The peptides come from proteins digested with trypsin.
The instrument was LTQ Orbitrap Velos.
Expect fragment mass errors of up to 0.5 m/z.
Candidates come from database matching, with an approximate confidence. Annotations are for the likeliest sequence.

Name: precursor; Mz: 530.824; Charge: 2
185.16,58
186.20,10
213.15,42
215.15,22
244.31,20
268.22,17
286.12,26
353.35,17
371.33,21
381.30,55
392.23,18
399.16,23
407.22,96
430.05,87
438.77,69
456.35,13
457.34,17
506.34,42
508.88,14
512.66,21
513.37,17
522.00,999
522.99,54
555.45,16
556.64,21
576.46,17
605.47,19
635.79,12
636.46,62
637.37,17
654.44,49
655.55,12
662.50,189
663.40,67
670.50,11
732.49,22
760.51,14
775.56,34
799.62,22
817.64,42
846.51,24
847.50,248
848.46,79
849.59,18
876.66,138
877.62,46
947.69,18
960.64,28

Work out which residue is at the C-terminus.
Lysine, written K.

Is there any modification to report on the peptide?
No, none to report.

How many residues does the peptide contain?
Residue count: 10.

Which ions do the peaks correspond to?
| m/z | ion |
|---|---|
| 522.00 | p-H2O(2+) |
| 662.50 | y6 |
| 876.66 | y8 |
| 407.22 | y3 |
| 430.05 | y8-H2O(2+) |
| 438.77 | y8(2+) |
| 663.40 | y6 M+1 |
| 636.46 | b7-H2O |
| 185.16 | b2 |
| 381.30 | b4-H2O |
| 654.44 | b7 |
| 877.62 | y8 M+1 |
| 817.64 | b8 |
| 506.34 | y4 |
| 775.56 | y7 |
| 286.12 | b3 |
| 399.16 | b4 |
| 799.62 | b8-H2O |
| 371.33 | a4 |
| 637.37 | b7-H2O M+1 |
| 655.55 | b7 M+1 |

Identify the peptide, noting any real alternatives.
* LATLGVVYPK - 99%

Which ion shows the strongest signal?
The ion p-H2O(2+) gives the peak at m/z 522.00; it corresponds to the whole peptide after loss of water.

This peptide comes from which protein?
Glycolipid transfer protein domain-containing protein (POPTR_016G054800v4, A0A2K1XB67, Populus trichocarpa), residues 442 to 451 (other genes whose proteins hold it: 2).